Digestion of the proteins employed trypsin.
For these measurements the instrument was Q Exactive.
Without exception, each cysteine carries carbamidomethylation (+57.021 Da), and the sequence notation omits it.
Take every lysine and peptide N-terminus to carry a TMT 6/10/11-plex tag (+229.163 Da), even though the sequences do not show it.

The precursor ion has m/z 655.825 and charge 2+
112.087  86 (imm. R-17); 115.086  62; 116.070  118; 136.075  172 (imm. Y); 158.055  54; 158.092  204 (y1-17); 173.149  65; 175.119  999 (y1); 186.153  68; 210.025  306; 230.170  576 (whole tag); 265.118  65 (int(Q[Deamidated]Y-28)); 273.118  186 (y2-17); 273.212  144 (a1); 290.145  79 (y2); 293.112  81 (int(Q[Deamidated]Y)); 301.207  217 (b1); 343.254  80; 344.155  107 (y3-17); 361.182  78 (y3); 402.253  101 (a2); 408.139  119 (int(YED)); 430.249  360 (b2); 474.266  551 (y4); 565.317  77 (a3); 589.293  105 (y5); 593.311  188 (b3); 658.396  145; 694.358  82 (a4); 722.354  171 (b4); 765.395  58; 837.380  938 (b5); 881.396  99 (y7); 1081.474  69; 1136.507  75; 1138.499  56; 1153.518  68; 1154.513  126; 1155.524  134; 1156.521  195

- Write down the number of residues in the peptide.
  Its length is 9 residues.

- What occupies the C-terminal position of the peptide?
  Arginine (R)

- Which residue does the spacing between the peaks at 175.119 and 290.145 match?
  Between the peaks lies a gap of 115.026, matching asparagine (N) with deamidation, for which the residue mass is 115.027.

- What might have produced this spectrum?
  1. AQ[Deamidated]YEDIAN[Deamidated]R: confident

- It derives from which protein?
  Keratin, type II cytoskeletal 75 (KRT75, O95678), residues 325 to 333 (shared; other genes: 1).